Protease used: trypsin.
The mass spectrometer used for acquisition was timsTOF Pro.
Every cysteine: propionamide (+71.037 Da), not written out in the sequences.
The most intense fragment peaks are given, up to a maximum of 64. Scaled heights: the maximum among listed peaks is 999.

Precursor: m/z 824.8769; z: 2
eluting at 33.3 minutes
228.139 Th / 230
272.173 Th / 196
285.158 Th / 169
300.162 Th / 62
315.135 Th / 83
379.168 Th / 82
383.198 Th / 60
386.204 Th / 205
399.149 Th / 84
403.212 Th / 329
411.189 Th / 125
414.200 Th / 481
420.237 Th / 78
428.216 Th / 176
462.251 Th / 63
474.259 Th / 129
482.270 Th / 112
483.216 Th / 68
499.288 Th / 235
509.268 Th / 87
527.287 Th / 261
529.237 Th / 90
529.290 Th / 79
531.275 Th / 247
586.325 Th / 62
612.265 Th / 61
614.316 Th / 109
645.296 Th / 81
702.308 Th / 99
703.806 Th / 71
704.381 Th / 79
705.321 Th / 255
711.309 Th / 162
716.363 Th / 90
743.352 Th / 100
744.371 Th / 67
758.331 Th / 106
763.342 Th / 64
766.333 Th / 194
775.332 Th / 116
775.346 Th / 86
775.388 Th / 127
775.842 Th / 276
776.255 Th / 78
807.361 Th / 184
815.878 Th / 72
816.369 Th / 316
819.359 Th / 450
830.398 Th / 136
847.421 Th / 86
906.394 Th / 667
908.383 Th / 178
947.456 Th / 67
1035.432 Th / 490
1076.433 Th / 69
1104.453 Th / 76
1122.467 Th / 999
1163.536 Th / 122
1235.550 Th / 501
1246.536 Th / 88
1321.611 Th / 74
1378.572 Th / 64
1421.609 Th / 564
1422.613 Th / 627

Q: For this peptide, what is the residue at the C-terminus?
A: R = arginine.

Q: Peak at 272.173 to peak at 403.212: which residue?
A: A difference of 131.039 is observed; it matches methionine (M), residue mass 131.040.

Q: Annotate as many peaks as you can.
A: y2 = 272.17, y3 = 403.21, y4 = 474.26, y5 = 531.28, y6 = 705.32, y7 = 819.36, y8 = 906.39, y9 = 1035.43, y10 = 1122.47, y11 = 1235.55, y13 = 1421.61, y13^2 = 711.31, y14^2 = 775.35, b3 = 285.16, b4 = 414.20, b5 = 527.29, b6 = 614.32, b7 = 743.35, b8 = 830.40, b12 = 1246.54, y10-H2O = 1104.45, y13-H2O^2 = 702.31, y14-H2O^2 = 766.33, b5-H2O = 509.27, a4 = 386.20, a5 = 499.29, a6 = 586.33, parent-H2O^2 = 815.88, parent-NH3^2 = 816.37, internal-QGEL = 428.22, y13 isotope = 1422.61

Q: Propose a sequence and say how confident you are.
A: VQGELSESNCGAMPR (0.99)

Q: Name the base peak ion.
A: The peak at m/z 1122.467 comes from y10, that is, the last 10 residues (SESNCGAMPR), charge 1+.

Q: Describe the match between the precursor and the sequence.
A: Using the theoretical m/z of 824.8745, one obtains an error of +2.9 ppm.

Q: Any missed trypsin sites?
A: There are none.